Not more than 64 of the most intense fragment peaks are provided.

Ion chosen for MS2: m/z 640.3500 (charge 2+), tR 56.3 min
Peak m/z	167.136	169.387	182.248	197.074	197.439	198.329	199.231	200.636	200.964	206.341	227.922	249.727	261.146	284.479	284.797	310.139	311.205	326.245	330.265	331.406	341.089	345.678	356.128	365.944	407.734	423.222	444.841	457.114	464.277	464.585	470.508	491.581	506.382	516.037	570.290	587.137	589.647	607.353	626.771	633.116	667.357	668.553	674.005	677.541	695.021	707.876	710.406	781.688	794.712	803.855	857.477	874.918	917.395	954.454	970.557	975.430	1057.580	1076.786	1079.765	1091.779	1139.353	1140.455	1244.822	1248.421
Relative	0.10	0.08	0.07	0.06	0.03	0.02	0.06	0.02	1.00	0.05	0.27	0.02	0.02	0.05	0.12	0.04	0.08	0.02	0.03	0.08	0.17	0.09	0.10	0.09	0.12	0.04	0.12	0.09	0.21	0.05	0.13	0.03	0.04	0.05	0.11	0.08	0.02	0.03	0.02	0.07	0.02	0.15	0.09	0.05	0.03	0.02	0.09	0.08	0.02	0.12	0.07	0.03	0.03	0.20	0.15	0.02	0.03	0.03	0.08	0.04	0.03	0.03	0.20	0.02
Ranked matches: {"VLLPDTAFISGF": 0.75, "something unlisted": 0.25}
Observed mass: 1278.685 Da
Annotated peaks:
310.139 y3+
423.222 y4+
570.290 y5+
954.454 y9+
326.245 b3+
710.406 b7+
857.477 b8+
970.557 b9+
1057.580 b10+

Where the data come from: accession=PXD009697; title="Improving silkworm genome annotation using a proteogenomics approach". The biological material was derived from Bombyx mori. The digestion used trypsin. Acquired on LTQ Orbitrap.